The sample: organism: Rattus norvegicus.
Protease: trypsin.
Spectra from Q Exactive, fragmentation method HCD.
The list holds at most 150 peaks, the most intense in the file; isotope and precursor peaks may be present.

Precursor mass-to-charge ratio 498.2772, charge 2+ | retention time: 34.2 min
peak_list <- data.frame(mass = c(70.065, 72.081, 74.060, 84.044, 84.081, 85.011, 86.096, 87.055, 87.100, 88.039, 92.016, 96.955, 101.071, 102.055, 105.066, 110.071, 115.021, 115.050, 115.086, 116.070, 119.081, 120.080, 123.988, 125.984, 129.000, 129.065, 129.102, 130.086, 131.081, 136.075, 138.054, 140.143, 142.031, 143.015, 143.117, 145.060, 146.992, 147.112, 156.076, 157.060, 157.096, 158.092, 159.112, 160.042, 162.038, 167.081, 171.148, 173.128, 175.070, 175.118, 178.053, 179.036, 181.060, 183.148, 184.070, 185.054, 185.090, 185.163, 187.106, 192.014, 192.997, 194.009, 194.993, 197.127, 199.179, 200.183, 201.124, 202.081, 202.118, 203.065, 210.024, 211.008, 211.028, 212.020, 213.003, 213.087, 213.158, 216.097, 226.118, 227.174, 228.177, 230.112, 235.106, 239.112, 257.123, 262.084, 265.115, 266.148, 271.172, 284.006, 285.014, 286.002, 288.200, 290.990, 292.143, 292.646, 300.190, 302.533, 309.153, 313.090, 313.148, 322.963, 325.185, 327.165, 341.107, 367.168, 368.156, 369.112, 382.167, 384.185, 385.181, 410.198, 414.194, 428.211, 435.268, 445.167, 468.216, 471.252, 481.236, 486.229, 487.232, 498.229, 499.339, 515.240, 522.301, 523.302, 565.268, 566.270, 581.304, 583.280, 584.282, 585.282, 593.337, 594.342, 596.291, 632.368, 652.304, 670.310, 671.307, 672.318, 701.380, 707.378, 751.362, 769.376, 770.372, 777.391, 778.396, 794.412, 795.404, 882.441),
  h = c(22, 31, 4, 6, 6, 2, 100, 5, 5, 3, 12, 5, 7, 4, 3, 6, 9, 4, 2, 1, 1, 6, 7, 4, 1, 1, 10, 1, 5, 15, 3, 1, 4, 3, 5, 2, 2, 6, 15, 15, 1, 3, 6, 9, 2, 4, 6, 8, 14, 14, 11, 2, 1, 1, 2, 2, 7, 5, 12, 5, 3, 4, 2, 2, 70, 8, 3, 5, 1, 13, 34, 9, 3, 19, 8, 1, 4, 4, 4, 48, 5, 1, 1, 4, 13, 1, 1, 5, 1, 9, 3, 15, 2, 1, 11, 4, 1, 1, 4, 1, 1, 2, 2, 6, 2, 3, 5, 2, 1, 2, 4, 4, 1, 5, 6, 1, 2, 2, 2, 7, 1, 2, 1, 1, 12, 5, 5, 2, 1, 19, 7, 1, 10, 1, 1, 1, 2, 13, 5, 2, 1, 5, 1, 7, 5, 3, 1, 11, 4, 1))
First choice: LLVSPTQTH (prob. 99%)
Formula: C44H74N12O14; Calculated monoisotopic mass: 994.5447 Da; Precursor mass error: -4.9 ppm; Backbone bonds with an ion: 7 of 8; Observed mass: 994.540 Da
Peak labels: 70.065: imm. P, 72.081: imm. V, 74.060: imm. T, 84.044: imm. Q-17, 86.096: imm. L/I, 87.100: imm. L/I M+1, 101.071: imm. Q, 110.071: imm. H, 156.076: y1, 157.096: internal SP-28, 159.112: internal VS-28, 167.081: internal SP-18, 185.090: internal SP, 185.163: internal LV-28, 187.106: internal VS, 199.179: a2, 200.183: a2 M+1, 202.118: internal TQ-28, 213.158: internal LV, 227.174: b2, 228.177: b2 M+1, 230.112: internal TQ, 235.106: y4-17^2+, 239.112: y2-18, 257.123: y2, 292.143: y5^2+, 292.646: y5^2+ M+1, 300.190: internal LVS, 309.153: internal PTQ-18, 327.165: internal PTQ, 367.168: y3-18, 368.156: y3-17, 385.181: y3, 414.194: internal SPTQ, 428.211: internal PTQT, 468.216: y4-18, 486.229: y4, 487.232: y4 M+1, 565.268: y5-18, 566.270: y5-18 M+1, 583.280: y5, 584.282: y5 M+1, 585.282: y5 M+2, 652.304: y6-18, 670.310: y6, 671.307: y6 M+1, 751.362: y7-18, 769.376: y7